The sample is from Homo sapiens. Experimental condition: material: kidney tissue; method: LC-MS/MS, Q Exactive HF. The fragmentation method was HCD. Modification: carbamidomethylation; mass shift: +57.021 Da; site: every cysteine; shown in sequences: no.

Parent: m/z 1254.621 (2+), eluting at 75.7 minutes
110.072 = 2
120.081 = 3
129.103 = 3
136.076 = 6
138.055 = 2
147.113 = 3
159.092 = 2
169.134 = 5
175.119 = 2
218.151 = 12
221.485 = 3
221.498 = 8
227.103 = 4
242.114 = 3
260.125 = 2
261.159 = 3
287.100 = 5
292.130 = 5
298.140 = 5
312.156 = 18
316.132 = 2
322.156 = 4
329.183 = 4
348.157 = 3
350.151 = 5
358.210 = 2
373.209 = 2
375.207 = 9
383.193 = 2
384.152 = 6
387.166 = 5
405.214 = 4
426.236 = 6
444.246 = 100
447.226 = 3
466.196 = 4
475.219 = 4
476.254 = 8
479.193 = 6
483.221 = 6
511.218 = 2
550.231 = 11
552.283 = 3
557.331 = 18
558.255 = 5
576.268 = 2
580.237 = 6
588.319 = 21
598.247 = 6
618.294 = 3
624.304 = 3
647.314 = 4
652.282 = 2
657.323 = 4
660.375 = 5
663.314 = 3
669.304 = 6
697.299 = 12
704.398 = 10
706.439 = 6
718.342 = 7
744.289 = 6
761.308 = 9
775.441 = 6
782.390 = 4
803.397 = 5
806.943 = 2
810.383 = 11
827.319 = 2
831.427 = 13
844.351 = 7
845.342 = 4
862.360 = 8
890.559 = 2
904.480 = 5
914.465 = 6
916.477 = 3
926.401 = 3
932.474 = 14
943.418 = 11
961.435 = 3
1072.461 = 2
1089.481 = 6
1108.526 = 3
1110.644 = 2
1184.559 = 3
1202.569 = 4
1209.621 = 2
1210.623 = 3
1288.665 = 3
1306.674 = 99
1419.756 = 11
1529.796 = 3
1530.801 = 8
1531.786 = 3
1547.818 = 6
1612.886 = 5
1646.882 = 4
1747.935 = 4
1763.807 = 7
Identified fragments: y1+ = 147.11 | y3+ = 375.21 | y4+ = 476.25 | y6+ = 660.38 | y11+ = 1209.62 | y12+ = 1306.67 | y13+ = 1419.76 | y14+ = 1547.82 | y15+ = 1646.88 | y16+ = 1747.94 | b2+ = 287.10 | b3+ = 384.15 | b4+ = 483.22 | b5+ = 598.25 | b6+ = 761.31 | b7+ = 862.36 | b8+ = 961.44 | b9+ = 1089.48 | b10+ = 1202.57 | y1-H2O+ = 129.10 | y12-H2O+ = 1288.67 | y14-H2O+ = 1529.80 | y14-NH3+ = 1530.80 | b4-NH3+ = 466.20 | b5-H2O+ = 580.24 | b6-NH3+ = 744.29 | b7-H2O+ = 844.35 | b8-H2O+ = 943.42 | b9-NH3+ = 1072.46 | b10-H2O+ = 1184.56 | int PVD = 312.16 | int TVQ = 329.18 | int PPST = 383.19 | int PVDY = 475.22 | int PVDYT = 576.27 | imm. Y = 136.08
Best hit: [Carbamyl]-ENPVDYTVQIPPSTTYAITPMK
ID confidence: almost certain
Formula: C112H174N26O37S; Explained intensity: 41%; Cleavages seen: 14 of 21; From protein: Interleukin enhancer-binding factor 3 (ILF3, Q12906); Precursor neutral mass: 2507.227 Da; Stretches of unproven order: E1-N2, P12-Y16, A17-I18, P20-M21